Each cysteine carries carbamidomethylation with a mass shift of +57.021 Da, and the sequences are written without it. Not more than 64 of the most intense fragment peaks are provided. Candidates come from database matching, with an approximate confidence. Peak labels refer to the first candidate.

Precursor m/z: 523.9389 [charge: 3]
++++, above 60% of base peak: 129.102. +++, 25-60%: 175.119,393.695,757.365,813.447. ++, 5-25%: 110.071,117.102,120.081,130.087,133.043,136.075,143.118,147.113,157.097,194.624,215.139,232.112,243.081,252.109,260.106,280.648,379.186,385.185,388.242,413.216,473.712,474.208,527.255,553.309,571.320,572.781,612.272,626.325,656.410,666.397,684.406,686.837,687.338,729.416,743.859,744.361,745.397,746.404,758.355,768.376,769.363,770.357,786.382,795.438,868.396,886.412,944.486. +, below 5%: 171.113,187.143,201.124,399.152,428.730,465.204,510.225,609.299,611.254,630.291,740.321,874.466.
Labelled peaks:
y(1) +K	147.113
y(3) +HE	413.216
y(4) +N	527.255
y(5) +V	626.325
y(6) +M	757.365
y(6)++	379.186
y(7) +E	886.412
b(5)	571.320
b(6) +L	684.406
b(7) +E	813.447
b(8) +M	944.486
y(1)-H2O	129.102
y(1)-NH3	130.087
y(4)-NH3	510.225
y(5)-NH3	609.299
y(7)-H2O	868.396
b(5)-H2O	553.309
b(6)-H2O	666.397
b(7)-H2O	795.438
a(2)	215.139
a(6)	656.410
imm(H)	110.071
Ranking:
* ELRATLEMVNHEK (0.99)
Mods: none
Mass error: -2.0 ppm
Intensity explained: 48%
Cleavages seen: 7 of 12
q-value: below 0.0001
Observed mass: 1568.795 Da

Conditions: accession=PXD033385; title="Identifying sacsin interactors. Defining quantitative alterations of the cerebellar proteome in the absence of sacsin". Organisms in this study: Homo sapiens and Mus musculus. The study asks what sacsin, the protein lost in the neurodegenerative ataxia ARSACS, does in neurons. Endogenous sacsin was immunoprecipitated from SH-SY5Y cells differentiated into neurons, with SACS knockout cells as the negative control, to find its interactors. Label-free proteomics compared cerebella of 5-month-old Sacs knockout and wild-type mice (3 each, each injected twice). Recorded for this sample: strain: C57BL/6; material: cerebellum; genotype: wild type; extract: whole tissue lysate (8 M urea); method: Orbitrap Exploris 480. Digested with trypsin. How were the ions fragmented? By HCD.